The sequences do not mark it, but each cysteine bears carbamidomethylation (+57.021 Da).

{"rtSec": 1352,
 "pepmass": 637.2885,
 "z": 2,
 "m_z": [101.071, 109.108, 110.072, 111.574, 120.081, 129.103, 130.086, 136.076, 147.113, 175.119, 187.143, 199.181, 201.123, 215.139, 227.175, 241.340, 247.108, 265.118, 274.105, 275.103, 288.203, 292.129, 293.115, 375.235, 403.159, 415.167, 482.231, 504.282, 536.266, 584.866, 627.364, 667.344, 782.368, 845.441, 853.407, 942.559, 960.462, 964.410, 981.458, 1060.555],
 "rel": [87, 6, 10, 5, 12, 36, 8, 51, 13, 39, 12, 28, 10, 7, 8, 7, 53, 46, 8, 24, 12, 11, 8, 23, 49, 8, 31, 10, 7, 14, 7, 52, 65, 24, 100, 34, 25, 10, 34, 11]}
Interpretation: EYQADYESLR
How sure: 99%
Modifications: none | Calculated monoisotopic mass: 1272.5622 Da | Precursor mass error: +0.2 ppm | Share of listed intensity explained: 65% | Cleavages seen: 8 of 9 | Source protein: Apolipoprotein B-100 (APOB, P04114) | Location: 1601-1610 | Species: Homo sapiens
Interpreted peaks:
853.407 → y7
101.071 → immonium Q
782.368 → y6
667.344 → y5
136.076 → immonium Y
403.159 → b3-H2O
265.118 → a2
175.119 → y1
981.458 → y8
482.231 → y8-H2O^2
275.103 → b2-H2O
375.235 → y3
288.203 → y2
292.129 → int. YQ
504.282 → y4
201.123 → int. SL
293.115 → b2

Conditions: Sample origin: Homo sapiens. The technique used to fragment the peptides was HCD.